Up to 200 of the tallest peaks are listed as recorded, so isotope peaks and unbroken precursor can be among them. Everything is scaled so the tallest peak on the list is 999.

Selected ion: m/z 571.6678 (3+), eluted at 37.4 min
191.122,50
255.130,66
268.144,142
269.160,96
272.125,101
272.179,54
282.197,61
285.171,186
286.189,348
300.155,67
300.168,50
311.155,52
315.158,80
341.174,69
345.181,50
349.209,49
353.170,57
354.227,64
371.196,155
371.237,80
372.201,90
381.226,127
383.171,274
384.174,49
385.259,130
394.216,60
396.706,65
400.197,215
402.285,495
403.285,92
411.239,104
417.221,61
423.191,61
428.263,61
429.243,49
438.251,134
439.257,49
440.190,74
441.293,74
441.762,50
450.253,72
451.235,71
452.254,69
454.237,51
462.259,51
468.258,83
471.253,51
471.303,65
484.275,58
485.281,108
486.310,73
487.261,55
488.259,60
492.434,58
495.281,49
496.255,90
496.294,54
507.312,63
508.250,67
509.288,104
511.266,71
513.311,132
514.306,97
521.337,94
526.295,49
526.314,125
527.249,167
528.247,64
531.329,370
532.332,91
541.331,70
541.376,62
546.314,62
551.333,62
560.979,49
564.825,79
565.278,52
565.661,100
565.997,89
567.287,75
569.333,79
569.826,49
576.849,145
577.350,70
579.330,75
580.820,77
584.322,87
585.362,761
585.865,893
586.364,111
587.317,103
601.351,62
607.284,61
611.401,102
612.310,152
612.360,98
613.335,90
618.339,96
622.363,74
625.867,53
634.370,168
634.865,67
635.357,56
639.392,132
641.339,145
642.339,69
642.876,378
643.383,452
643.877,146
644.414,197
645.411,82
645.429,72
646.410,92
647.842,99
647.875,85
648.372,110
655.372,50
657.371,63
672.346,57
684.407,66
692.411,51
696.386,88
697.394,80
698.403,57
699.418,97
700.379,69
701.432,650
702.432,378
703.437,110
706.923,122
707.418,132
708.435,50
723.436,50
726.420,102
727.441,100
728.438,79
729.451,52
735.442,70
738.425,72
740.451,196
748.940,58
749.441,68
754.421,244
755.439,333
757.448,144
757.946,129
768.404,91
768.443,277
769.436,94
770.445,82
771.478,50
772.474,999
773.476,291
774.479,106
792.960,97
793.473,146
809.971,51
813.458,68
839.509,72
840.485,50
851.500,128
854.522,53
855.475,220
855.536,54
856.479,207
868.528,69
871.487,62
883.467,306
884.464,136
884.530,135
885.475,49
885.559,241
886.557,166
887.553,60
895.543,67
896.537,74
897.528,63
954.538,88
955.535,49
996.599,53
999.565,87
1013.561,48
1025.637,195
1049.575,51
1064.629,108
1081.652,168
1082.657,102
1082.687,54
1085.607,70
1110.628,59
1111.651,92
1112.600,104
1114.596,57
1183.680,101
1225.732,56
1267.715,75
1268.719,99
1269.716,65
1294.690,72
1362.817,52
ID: QATKDAGRIAGLEVKR [almost certain, 99%]
Modifications: none; Theoretical neutral mass: 1711.9693 Da; Bonds covered: 12 of 15; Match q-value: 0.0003; Neutral mass: 1711.982 Da; Order not fixed by the main ion series: A6-G7, V14-R16
Fragment annotation: 772.474 y7+, 585.865 y11++ iso1, 585.362 y11++, 701.432 y6+, 402.285 y3+, 643.383 y12++ iso1, 642.876 y12++, 702.432 y6+ iso1, 531.329 y4+, 286.189 y2-NH3+, 755.439 y7-NH3+, 773.476 y7+ iso1, 885.559 y8+, 400.197 internal-DAGR, 644.414 y5+, 285.171 internal-AGR, 634.370 y12-NH3++, 1081.652 y10-NH3+, 527.249 b5-NH3+, 886.557 y8+ iso1, 371.196 internal-AGLE, 576.849 y11-NH3++, 757.448 y14++, 513.311 y4-H2O+, 707.418 y13++ iso1, 385.259 y3-NH3+, 757.946 y14++ iso1, 706.923 y13++, 586.364 y11++ iso2, 703.437 y6+ iso2, 774.479 y7+ iso2, 411.239 b4-H2O+, 1082.657 y10-NH3+ iso1, 565.661 precursor-H2O+++, 647.842 b13-NH3++, 1268.719 y12-NH3+ iso1, 514.306 y4-NH3+, 792.960 y15++, 521.337 y9++, 403.285 y3+ iso1, 532.332 y4+ iso1, 565.997 precursor-H2O+++ iso1, 1267.715 y12-NH3+, 1294.690 b13-NH3+, 541.331 y10-NH3++, 577.350 y11-NH3++ iso1, 868.528 y8-NH3+, 749.441 y14-NH3++ iso1, 300.155 internal-GLE, 684.407 y6-NH3+, 1269.716 y12-NH3+ iso2, 528.247 b5-NH3+ iso1, 887.553 y8+ iso2, 748.940 y14-NH3++, 462.259 b9-H2O++, 345.181 internal-TKD, 429.243 b4+, 526.295 b11-H2O++

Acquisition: Digested with trypsin.